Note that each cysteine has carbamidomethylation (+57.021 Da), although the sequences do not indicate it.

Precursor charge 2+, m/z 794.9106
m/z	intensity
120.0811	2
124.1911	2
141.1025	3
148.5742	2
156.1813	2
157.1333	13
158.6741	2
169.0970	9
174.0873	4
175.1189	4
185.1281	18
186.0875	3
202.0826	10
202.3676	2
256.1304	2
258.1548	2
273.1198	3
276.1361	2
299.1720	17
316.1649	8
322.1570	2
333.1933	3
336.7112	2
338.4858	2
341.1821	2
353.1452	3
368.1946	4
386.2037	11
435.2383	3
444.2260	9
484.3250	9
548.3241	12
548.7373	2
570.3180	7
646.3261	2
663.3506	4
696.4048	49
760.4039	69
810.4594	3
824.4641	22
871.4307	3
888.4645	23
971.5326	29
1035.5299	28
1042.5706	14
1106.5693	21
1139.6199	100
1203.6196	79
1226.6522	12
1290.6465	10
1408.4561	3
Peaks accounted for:
1139.6199  y10-CH4SO
1203.6196  y10
760.4039  y6
696.4048  y6-CH4SO
971.5326  y8-CH4SO
1035.5299  y8
888.4645  y7
824.4641  y7-CH4SO
1106.5693  y9
185.1281  b2
299.1720  b3
1042.5706  y9-CH4SO
157.1333  a2
1226.6522  y11-CH4SO
548.3241  y4
386.2037  b4
202.0826  internal NS
1290.6465  y11
169.0970  internal PA
444.2260  internal PAFQ
484.3250  y4-CH4SO
316.1649  internal PAF
175.1189  y1
663.3506  y5
174.0873  internal NS-CO
368.1946  b4-H2O
186.0875  internal AN
141.1025  internal PA-CO
871.4307  y7-NH3
435.2383  y3
273.1198  internal ANS
646.3261  y5-NH3
276.1361  internal FQ
256.1304  internal SPA
322.1570  y2
258.1548  y2-CH4SO
120.0811  imm. F
Possible sequences:
#1 LANSPAFQPDIIM(ox)R: very strong, 99%
PTMs: oxidation on M13
Mass error: -0.8 ppm
Intensity explained: 94%
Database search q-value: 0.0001
Protein's organism: Trichoplusia ni
Observed mass: 1587.807 Da
Stretches of unproven order: L1-A2

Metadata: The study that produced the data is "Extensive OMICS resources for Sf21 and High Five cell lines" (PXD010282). The study covers Spodoptera frugiperda and Trichoplusia ni. Experimental condition: strain: High Five; material: cells; extract: tryptic peptides, high pH reversed-phase prefractionated; method: MaxQuant Andromeda peak list, HCD FTMS. Protease used: trypsin. Peaks come from MaxQuant's processed lists, in which most multiply charged fragments are given as 1+.